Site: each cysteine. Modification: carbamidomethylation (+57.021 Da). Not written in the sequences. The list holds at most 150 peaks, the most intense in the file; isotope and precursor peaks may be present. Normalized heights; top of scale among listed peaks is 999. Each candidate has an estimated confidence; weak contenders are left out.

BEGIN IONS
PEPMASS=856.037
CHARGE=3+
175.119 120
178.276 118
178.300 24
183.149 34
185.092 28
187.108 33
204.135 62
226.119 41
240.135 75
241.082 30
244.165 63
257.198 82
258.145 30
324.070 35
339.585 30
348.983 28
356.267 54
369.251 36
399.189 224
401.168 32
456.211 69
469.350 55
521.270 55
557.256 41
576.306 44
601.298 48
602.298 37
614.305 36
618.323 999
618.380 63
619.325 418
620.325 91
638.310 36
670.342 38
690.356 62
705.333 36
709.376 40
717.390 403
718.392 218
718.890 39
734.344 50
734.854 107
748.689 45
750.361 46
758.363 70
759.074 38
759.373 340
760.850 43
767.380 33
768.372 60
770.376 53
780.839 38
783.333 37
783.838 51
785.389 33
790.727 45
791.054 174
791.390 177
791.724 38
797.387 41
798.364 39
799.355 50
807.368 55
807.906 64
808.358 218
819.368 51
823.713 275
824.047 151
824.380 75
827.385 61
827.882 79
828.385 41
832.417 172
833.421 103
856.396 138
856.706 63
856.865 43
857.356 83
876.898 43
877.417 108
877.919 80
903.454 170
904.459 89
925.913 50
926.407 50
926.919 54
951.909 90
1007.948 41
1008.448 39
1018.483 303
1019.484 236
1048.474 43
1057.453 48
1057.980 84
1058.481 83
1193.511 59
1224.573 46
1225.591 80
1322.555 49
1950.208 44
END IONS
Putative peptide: KKVLS(ph)DS(ph)EDEEKDADVPGTSTR (0.99)
Elemental formula: C98H166N28O48P2 | Calculated monoisotopic mass: 2565.0885 Da | Bond coverage: 11 of 21 | Observed mass: 2565.089 Da | Order not fixed by the main ion series: S5-E10, E11-K12, G18-T21
Identified fragments:
- y1+, 175.119
- y5+, 521.270
- y6+, 618.323
- y7+, 717.390
- y8+, 832.417
- y9+, 903.454
- y10+, 1018.483
- y12++, 638.310
- b2+, 257.198
- b3+, 356.267
- b4+, 469.350
- y6-NH3+, 601.298
- b6-NH3+, 734.344
- b10-H3PO4+, 1193.511
- b11-H3PO4+, 1322.555
- b16-H3PO4++, 925.913
- EK-H2O internal, 240.135
- EK internal, 258.145
- DADV internal, 401.168
- y6-NH3+ iso1, 602.298
- y6+ iso1, 619.325
- y6+ iso2, 620.325
- y7+ iso1, 718.392
- y8+ iso1, 833.421
- y9+ iso1, 904.459
- b16-H3PO4++ iso1, 926.407
- b16-H3PO4++ iso2, 926.919
- y10+ iso1, 1019.484

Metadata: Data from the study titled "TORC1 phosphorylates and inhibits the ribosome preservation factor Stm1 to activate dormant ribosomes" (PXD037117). Organisms in this study: Saccharomyces cerevisiae and Homo sapiens. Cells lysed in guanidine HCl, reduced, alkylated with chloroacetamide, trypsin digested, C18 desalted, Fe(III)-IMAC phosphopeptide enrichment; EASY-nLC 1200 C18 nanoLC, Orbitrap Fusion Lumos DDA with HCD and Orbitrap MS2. Recorded for this sample: extract: phosphopeptides (Fe(III)-IMAC enrichment). Data acquired on Orbitrap Fusion Lumos.